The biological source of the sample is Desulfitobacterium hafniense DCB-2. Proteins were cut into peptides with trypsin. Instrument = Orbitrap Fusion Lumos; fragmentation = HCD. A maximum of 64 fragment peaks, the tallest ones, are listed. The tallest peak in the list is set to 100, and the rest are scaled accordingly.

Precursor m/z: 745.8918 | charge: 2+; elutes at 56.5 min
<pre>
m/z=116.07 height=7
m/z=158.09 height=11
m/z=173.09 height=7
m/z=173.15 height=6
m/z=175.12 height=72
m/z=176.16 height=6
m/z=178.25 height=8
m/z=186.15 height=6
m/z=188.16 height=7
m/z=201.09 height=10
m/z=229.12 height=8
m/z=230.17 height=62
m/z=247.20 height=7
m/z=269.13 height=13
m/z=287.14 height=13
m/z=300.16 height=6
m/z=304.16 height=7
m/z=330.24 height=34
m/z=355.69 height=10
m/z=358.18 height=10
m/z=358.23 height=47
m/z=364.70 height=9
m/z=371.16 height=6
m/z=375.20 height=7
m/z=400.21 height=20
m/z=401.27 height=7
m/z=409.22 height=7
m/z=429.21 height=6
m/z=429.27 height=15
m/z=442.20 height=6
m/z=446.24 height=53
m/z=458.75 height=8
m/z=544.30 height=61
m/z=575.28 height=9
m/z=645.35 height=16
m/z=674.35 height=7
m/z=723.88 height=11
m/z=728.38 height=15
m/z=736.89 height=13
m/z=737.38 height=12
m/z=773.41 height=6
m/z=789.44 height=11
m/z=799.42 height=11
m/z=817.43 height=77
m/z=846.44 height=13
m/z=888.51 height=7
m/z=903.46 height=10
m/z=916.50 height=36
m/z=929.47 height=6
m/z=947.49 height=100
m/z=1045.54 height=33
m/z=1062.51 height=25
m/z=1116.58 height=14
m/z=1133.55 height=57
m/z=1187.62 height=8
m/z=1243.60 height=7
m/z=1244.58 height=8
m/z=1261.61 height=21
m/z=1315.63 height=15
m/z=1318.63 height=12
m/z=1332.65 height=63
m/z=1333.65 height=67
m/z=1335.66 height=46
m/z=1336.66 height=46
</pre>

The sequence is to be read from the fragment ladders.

The precursor ion (m/z 745.8918, charge 2+) has a neutral mass of 1489.769 Da.

With water plus a proton (19.018) as the starting point, the y ladder from the C-terminus reads:
y1 175.12: +156.10 = R
y2 304.16: +129.04 = E
y3 375.20: +71.04 = A
y4 446.24: +71.04 = A
y5 575.28: +129.04 = E
y6 674.35: +99.07 = V
y8 846.44: +172.09 = a gap that could be A + T
y9 947.49: +101.05 = T
y10 1062.51: +115.02 = D
y11 1133.55: +71.04 = A
Step from the last y ion to MH+: 357.23 = Q with the terminal +229.16

b series, read from the N-terminus, beginning at a proton (1.007):
b1 358.23: +357.22 = Q with the terminal +229.16
b2 429.27: +71.04 = A
b3 544.30: +115.03 = D
b4 645.35: +101.05 = T
b6 817.43: +172.08 = a gap that could be A + T
b7 916.50: +99.07 = V
b8 1045.54: +129.04 = E
b9 1116.58: +71.04 = A
b10 1187.62: +71.04 = A
Whole peptide (MH+, less water) minus the last b ion: 285.15 = a gap that could be E + R, or V + W

The steps fix [TMT6plex]-QADT(172.08 Da)VEAAER, where a mass stands for residues that they leave open.

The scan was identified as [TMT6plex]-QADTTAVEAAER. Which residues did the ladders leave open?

TA weighs 172.085, for the gap of 172.08.
Total: 1489.758 Da calculated, 1489.769 Da from the precursor.

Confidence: almost certain
Labelled peaks:
  158.09 y1-NH3
  173.09 internal TA
  175.12 y1
  201.09 internal EA
  229.12 internal VE
  230.17 whole tag
  287.14 y2-NH3
  300.16 internal AVE
  304.16 y2
  330.24 a1
  358.18 y3-NH3
  358.23 b1
  375.20 y3
  401.27 a2
  429.21 y4-NH3
  429.27 b2
  446.24 y4
  544.30 b3
  575.28 y5
  645.35 b4
  674.35 y6
  728.38 b5-H2O
  736.89 p-H2O++
  737.38 p-NH3++
  789.44 a6
  799.42 b6-H2O
  817.43 b6
  846.44 y8
  888.51 a7
  916.50 b7
  929.47 y9-H2O
  947.49 y9
  1045.54 b8
  1062.51 y10
  1116.58 b9
  1133.55 y11
  1187.62 b10